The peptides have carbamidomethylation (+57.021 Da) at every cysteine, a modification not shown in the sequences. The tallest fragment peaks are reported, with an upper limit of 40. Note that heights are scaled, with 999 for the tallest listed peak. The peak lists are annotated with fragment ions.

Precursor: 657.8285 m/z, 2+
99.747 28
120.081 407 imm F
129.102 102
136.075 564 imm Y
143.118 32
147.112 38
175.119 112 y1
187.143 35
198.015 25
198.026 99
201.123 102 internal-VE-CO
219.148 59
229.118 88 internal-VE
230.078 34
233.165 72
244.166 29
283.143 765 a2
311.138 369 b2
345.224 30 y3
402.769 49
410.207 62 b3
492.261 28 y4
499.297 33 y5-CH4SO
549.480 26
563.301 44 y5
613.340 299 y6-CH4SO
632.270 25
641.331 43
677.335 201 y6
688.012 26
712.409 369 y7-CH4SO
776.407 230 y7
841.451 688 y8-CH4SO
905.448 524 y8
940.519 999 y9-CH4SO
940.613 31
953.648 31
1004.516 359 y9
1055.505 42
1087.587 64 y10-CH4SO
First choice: YFVEVNAM[Oxidation]AVR (very high, 99%)
Mods: oxidation on M8; Elemental formula: C59H91N15O17S; Calculated monoisotopic mass: 1313.6438 Da; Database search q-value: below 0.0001; Neutral mass: 1313.642 Da; Residues whose order the peaks leave open: Y1-F2, A9-V10

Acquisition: The sample was sourced from Schistosoma mansoni. Sample details: material: esophageal fragment of adult worm; time: adult, 45 days after mouse infection. Proteins were cut into peptides with trypsin. Mass spectrometer used: Q Exactive HF.